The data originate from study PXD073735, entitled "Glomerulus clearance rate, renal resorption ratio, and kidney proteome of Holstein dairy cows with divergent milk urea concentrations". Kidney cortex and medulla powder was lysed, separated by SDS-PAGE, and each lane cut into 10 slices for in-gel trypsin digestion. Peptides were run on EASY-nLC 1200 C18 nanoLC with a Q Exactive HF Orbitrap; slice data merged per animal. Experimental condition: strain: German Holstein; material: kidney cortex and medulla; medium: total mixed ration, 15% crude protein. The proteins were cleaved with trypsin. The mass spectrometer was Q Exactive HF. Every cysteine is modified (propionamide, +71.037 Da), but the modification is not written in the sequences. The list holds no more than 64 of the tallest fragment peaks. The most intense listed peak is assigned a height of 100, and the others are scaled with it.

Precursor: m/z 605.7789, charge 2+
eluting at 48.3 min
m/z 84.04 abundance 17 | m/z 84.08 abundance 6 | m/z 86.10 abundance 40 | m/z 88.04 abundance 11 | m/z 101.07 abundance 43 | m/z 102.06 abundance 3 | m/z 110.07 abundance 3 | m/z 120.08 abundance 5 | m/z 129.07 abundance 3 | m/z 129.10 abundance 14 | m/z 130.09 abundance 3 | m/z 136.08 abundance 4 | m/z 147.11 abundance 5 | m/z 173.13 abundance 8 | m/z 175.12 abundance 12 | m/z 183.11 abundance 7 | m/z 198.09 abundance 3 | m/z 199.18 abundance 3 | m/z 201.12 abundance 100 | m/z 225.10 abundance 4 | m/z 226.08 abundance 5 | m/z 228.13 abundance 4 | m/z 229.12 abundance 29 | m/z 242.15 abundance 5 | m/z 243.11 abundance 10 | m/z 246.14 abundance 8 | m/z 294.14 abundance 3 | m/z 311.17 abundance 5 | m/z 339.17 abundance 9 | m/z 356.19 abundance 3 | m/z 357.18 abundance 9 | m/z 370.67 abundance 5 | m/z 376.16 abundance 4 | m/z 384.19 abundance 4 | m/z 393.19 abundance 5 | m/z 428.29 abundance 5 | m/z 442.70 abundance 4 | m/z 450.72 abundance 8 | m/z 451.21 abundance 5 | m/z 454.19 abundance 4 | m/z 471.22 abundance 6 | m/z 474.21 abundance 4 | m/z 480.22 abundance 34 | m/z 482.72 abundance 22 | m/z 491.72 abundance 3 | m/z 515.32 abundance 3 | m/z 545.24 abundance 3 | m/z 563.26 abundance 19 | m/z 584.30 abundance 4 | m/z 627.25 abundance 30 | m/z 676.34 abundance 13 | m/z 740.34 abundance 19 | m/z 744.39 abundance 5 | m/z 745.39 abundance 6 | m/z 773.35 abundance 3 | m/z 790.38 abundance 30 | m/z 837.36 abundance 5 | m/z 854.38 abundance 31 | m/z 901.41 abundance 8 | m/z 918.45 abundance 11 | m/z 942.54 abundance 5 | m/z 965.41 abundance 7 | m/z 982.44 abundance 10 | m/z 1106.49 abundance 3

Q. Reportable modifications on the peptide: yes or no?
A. Yes, specifically oxidation on M6 and dioxidation on W8.

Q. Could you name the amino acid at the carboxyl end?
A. Arginine, symbol R.

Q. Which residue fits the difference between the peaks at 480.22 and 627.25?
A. The step is 147.03; methionine (M) with oxidation has residue mass 147.04 and matches it.

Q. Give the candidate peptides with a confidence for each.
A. DLQNLM[Oxidation]SW[Dioxidation]R
P(correct): 90%

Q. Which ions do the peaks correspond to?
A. 175.12 y_1+, 393.19 y_2+, 480.22 y_3+, 627.25 y_4+, 740.34 y_5+, 370.67 y_5++, 854.38 y_6+, 982.44 y_7+, 491.72 y_7++, 229.12 b_2+, 357.18 b_3+, 471.22 b_4+, 584.30 b_5+, 376.16 y_2-NH3+, 563.26 y_4-CH4SO+, 676.34 y_5-CH4SO+, 790.38 y_6-CH4SO+, 837.36 y_6-NH3+, 918.45 y_7-CH4SO+, 965.41 y_7-NH3+, 482.72 y_7-H2O++, 339.17 b_3-H2O+, 454.19 b_4-NH3+, 88.04 a_1+, 201.12 a_2+, 228.13 internal NL, 242.15 internal LQ, 243.11 internal QN, 356.19 internal LQN, 84.04 Imm-Q-NH3, 86.10 Imm-L/I, 101.07 Imm-Q

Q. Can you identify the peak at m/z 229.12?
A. The peak at m/z 229.12 is the ion b_2+, which here means the first 2 residues (DL), charge 1+.

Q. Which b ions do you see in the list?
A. b2, b3, b4 and b5.

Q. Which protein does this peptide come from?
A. Neprilysin (MME, E1BPL8), residues 366 to 374.